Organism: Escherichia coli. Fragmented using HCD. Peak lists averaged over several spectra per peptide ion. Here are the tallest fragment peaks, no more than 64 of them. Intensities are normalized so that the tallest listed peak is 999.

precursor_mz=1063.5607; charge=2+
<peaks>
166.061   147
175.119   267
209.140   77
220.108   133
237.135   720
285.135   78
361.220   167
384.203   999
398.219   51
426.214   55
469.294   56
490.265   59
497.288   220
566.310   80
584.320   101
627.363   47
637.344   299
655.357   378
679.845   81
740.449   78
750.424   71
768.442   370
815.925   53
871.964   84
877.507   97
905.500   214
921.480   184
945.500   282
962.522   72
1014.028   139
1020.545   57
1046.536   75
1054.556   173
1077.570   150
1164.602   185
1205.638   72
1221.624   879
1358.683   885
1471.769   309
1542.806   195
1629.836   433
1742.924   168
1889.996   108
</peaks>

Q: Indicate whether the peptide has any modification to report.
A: No, there is none to report.

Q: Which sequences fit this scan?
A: VHFISALHGSGVGNLFESVR [99%]

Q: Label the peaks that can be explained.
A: 175.12 is y1, 209.14 is a2, 237.14 is b2, 285.14 is int HF, 361.22 is y3, 384.20 is b3, 398.22 is int HFI, 469.29 is a4, 490.27 is y4, 497.29 is b4, 566.31 is b5-H2O, 584.32 is b5, 627.36 is a6, 655.36 is b6, 679.85 is y13^2+, 740.45 is a7, 768.44 is b7, 871.96 is y17^2+, 877.51 is a8, 905.50 is b8, 921.48 is y8, 945.50 is y18^2+, 962.52 is b9, 1014.03 is y19^2+, 1020.55 is y9, 1054.56 is parent-H2O^2+, 1077.57 is y10, 1164.60 is y11, 1205.64 is b12, 1221.62 is y12, 1358.68 is y13, 1471.77 is y14, 1542.81 is y15, 1629.84 is y16, 1742.92 is y17, 1890.00 is y18

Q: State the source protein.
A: GTPase Der (der, P0A6P5), residues 350 to 369.